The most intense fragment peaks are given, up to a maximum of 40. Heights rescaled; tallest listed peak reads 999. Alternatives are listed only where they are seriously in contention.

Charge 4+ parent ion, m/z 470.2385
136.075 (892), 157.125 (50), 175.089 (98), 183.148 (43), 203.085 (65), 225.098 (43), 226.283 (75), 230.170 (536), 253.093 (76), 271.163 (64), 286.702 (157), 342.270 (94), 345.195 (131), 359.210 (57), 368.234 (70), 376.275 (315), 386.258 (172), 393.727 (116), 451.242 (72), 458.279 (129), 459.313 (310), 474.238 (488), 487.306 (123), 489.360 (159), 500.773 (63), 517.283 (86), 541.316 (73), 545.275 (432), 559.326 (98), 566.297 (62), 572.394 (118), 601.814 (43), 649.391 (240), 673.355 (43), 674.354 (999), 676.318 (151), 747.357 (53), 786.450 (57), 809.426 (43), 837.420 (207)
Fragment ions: 376.275 y1; 489.360 y2; 649.391 y3; 786.450 y4; 393.727 y4(2+); 451.242 y5(2+); 500.773 y6(2+); 566.297 y7(2+); 601.814 y8(2+); 359.210 b1; 474.238 b2; 545.275 b3; 676.318 b4; 747.357 b5; 517.283 a3; 230.170 intact tag
Suggested sequence: (tmt)-EDAMAMVDHC(cam)LK(tmt)
Confidence: 0.99
Formula: C73[13C]8H134N18[15N]2O24S3
Theoretical neutral mass: 1876.9251 Da
Error: -0.1 ppm
Intensity explained: 41%
Cleavages seen: 11 of 11
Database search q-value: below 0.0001

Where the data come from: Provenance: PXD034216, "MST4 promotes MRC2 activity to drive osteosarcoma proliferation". Sample from Homo sapiens. Digestion enzyme: trypsin. Data were collected with HCD fragmentation on Orbitrap Fusion.